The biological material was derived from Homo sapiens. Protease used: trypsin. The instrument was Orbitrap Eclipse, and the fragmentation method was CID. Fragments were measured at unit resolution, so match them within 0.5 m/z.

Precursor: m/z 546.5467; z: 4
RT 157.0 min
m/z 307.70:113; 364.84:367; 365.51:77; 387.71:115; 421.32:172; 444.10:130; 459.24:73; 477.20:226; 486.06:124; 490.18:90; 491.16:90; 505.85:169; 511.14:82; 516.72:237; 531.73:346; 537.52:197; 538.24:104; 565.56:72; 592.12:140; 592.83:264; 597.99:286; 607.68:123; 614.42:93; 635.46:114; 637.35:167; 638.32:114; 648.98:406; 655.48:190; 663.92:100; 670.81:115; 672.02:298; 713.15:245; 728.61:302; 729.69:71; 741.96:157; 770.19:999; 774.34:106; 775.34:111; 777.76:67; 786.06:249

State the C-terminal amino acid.
Residue: arginine (R).

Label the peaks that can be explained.
490.18: y3, 637.35: y4, 774.34: y5, 607.68: y9^2, 672.02: y10^2, 728.61: y11^2, 477.20: b2, 614.42: b3, 307.70: b3^2, 364.84: b4^2, 421.32: b5^2, 648.98: b9^2, 565.56: b12^3, 459.24: b2-H2O, 486.06: b6^2 or y11^3

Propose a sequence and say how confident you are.
[TMTpro]-TAHNLENVLIHFWER
ID confidence: 0.99
Lower-ranked matches: none close

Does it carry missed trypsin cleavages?
Missed cleavages: none.

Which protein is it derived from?
E3 ubiquitin-protein ligase listerin (LTN1, O94822), residues 479 to 493.

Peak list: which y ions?
y3, y4, y5, y9, y10 and y11.

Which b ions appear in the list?
b2, b3, b4, b5, b9 and b12.